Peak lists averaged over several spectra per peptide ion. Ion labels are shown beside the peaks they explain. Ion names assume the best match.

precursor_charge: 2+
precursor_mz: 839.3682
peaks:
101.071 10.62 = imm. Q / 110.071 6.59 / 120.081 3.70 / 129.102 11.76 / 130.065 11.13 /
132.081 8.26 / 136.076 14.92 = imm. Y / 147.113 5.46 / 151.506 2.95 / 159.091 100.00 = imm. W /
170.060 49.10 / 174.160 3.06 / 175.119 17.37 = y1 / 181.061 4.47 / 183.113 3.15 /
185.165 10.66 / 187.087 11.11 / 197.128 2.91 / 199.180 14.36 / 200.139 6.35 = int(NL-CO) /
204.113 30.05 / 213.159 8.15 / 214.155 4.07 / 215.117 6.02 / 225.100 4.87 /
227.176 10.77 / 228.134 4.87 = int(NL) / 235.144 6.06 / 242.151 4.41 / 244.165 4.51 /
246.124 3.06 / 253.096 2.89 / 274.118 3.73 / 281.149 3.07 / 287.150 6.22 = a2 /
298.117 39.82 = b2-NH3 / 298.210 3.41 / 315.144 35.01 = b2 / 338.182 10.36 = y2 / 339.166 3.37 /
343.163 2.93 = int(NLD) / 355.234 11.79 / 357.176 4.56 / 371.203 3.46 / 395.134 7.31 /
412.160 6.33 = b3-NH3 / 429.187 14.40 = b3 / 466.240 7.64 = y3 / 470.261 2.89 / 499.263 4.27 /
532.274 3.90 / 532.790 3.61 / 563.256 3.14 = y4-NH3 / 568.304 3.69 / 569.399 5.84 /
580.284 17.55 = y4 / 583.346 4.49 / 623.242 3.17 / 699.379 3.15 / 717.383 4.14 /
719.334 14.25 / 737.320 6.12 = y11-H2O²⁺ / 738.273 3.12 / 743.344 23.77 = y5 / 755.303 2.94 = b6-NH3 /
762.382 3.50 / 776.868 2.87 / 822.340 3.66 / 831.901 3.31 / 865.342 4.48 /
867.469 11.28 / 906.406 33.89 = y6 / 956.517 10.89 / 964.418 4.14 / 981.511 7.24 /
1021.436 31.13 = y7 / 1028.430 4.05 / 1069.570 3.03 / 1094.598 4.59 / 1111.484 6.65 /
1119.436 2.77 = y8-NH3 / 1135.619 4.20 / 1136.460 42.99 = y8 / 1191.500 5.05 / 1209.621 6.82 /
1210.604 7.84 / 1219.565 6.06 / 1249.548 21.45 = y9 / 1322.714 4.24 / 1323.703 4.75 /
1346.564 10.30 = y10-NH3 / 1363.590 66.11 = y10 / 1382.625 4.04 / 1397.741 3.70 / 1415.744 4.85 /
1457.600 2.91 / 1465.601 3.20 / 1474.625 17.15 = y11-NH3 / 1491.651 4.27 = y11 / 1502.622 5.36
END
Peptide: WQNLDDYYNQYR - 0.99
Modifications: none
Intensity explained: 55%
Backbone bonds with an ion: 11 of 11
Source protein: Uncharacterized protein YbgA (ybgA, P24252)
Location: 65-76
Protein's organism: Escherichia coli
Residues the ladder does not order: none

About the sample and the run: Sample origin: Escherichia coli. Precursor fragmentation: HCD.